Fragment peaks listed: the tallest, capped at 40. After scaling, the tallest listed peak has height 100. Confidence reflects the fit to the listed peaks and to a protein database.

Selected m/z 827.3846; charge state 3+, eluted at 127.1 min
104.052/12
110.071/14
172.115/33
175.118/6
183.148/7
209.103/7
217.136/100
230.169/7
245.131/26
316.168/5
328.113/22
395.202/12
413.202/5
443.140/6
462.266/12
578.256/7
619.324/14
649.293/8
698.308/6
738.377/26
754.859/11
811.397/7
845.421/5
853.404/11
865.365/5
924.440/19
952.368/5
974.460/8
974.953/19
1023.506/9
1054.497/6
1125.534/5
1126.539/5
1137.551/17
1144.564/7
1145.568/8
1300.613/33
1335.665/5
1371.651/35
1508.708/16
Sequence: MIATDPDDIHAYNVADFESLSR
Probability correct: 0.99
Other candidates: nothing close
Formula: C107H162N28O38S
Monoisotopic mass: 2479.1326 Da
Bonds covered: 14 of 21
Organism: Felis catus
Residues whose order the peaks leave open: M1-I2, T4-D5, P6-D8, F17-E18, S19-S21
Peak labels: y1 (175.12), y4 (462.27), y6 (738.38), y7 (853.40), y8 (924.44), y9 (1023.51), y10 (1137.55), y11 (1300.61), y12 (1371.65), y13 (1508.71), y13²⁺ (754.86), y14²⁺ (811.40), y17²⁺ (974.95), b2 (245.13), b3 (316.17), a2 (217.14), internal HA (209.10), internal DPD (328.11), internal DPDD (443.14), internal PDDIH (578.26), internal PDDIHA (649.29), M immonium (104.05), H immonium (110.07)

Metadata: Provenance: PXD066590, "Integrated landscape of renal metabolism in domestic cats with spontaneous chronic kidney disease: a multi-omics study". Material from Felis catus was analysed. Conditions of this sample: material: kidney cortex. Enzyme: trypsin. MS instrument: Orbitrap Fusion Lumos.